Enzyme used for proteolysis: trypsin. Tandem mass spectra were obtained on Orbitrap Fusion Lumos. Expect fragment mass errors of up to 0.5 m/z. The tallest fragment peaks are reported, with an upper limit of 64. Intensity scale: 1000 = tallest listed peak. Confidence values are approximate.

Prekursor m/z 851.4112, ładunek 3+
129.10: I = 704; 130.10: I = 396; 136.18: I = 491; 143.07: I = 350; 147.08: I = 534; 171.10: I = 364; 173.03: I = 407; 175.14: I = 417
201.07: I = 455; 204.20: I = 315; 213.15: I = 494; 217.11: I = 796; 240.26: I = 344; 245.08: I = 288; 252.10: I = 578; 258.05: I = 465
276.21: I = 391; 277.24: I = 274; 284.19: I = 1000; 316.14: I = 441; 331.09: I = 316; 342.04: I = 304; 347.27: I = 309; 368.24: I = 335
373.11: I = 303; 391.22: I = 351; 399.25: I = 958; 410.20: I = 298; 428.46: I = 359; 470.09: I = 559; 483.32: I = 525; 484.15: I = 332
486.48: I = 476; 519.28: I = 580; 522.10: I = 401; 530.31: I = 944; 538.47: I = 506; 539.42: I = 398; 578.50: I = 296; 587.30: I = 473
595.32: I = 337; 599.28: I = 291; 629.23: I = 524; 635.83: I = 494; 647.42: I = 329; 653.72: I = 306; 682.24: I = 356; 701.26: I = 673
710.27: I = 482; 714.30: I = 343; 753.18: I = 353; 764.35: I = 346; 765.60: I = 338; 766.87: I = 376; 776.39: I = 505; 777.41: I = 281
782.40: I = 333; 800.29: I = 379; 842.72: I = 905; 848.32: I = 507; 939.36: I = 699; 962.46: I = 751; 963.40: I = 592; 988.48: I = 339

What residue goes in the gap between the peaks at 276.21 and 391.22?
Taking the difference yields 115.01, in agreement with aspartate (D), residue mass 115.03.

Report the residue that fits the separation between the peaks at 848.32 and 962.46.
The spacing of 114.14 matches asparagine (N), whose residue mass is 114.04.

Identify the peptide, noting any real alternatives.
KEGFGLSENPFASLSPDEQKDEK
Assignment confidence: high, 99%
Alternative assignments: none

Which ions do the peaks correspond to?
129.10 y1-H2O, 147.08 y1, 258.05 b2, 276.21 y2, 391.22 y3, 519.28 y4 or b5, 647.42 y5, 776.39 y6, 777.41 y6 iso1, 848.32 b8, 962.46 b9, 963.40 b9 iso1, 988.48 y8

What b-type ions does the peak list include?
b2, b8 and b9.

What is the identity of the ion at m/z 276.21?
Ion y2 is the peak at m/z 276.21: the last 2 residues (EK), charge 1+.

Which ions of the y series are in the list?
y1, y2, y3, y5, y6 and y8.

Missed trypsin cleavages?
After K1 and K20; 2 in total.